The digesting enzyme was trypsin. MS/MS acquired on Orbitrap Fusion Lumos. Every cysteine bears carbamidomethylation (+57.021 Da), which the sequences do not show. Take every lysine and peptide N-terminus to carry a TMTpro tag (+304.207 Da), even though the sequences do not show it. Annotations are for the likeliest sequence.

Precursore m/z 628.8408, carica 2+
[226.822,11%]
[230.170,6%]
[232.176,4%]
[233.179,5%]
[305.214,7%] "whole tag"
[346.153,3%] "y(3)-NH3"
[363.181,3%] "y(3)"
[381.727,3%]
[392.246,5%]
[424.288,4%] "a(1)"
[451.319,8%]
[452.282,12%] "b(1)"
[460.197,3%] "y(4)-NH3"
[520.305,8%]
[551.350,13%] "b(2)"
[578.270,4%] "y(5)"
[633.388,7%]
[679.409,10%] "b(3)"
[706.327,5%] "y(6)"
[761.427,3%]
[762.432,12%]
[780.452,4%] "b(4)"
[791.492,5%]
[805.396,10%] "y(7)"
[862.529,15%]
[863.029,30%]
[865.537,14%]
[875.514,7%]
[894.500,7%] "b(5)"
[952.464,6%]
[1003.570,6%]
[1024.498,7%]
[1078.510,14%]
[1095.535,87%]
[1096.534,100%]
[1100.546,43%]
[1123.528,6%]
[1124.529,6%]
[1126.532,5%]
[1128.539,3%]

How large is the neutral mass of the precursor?
In daltons, 1255.667, from (m/z − 1.00728) × 2.

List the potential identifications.
FVQTNMGR
Confidence: almost certain, 99%
Apparently also in the isolation window: SQIEIQKK, 3+, precursor 629.40. Ions: y(1) 451.319, b(2) 520.305, b(3) 633.388, b(4) 762.432, b(5) 875.514, b(6) 1003.570